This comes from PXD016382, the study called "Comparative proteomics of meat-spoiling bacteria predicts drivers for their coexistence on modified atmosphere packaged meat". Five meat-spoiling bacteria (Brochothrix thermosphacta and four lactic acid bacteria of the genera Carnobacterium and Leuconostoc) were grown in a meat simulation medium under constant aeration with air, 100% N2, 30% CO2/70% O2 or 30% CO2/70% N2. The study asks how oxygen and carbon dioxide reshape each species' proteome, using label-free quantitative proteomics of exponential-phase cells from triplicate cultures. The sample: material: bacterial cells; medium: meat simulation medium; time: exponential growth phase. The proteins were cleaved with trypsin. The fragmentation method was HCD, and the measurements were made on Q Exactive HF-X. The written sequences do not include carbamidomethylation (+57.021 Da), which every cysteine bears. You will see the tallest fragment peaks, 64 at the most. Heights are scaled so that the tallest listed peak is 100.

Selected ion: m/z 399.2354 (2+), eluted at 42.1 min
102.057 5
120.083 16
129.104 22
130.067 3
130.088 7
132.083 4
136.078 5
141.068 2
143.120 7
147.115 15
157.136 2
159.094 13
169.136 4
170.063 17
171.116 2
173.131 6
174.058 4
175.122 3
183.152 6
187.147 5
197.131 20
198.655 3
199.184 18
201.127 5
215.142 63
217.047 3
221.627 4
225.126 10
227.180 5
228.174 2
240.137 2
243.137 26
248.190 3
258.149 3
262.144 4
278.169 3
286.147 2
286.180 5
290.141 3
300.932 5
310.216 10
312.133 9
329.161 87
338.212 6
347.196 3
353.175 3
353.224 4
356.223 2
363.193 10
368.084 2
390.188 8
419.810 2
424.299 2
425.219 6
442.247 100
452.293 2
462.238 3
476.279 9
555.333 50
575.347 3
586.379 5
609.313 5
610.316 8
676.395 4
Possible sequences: none found
Precursor neutral mass: 796.456 Da